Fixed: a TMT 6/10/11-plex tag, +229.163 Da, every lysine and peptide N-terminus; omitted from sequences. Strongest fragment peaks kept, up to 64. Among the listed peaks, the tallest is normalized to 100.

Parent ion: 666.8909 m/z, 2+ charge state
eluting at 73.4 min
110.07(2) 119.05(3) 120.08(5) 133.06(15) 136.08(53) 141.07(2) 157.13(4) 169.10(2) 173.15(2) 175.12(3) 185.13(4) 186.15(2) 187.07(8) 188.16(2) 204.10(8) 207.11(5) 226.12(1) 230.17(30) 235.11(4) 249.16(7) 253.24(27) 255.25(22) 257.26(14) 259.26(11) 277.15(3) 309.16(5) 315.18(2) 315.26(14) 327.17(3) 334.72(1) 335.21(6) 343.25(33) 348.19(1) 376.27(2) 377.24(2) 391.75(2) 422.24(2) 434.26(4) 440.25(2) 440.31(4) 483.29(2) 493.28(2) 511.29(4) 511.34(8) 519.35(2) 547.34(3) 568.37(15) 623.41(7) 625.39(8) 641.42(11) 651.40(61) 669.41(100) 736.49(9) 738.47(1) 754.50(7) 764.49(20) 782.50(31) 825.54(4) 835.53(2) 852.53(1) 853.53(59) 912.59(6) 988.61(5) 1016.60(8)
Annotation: 133.06 = y1, 136.08 = imm Y, 157.13 = int IA-28, 169.10 = int PA, 185.13 = int IA, 187.07 = y2-17, 204.10 = y2, 207.11 = int AY-28, 226.12 = int PAG, 230.17 = cleaved tag, 235.11 = int AY, 249.16 = int YL-28, 277.15 = int YL, 315.26 = a1, 327.17 = int PAGT, 343.25 = b1, 348.19 = int IAY, 440.25 = int PAGTI, 440.31 = b2, 511.29 = int PAGTIA, 511.34 = b3, 568.37 = b4, 641.42 = a5, 651.40 = b5-18, 669.41 = b5, 754.50 = a6, 764.49 = b6-18, 782.50 = b6, 825.54 = a7, 835.53 = b7-18, 853.53 = b7, 988.61 = a8, 1016.60 = b8
Call: LPAGTIAYLAN [0.99]
Molecular formula: C59[13C]4H102N13[15N]O17; Calculated monoisotopic mass: 1331.7652 Da; Precursor error: +1.5 ppm; Share of listed intensity explained: 77%; Bonds covered: 10 of 10; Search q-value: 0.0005; Termini: one end was not made by the enzyme

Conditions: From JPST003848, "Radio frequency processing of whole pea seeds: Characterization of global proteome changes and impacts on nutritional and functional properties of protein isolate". Sample species: Lathyrus oleraceus subsp. oleraceus. The enzyme used for digestion was trypsin. The instrument was Q Exactive.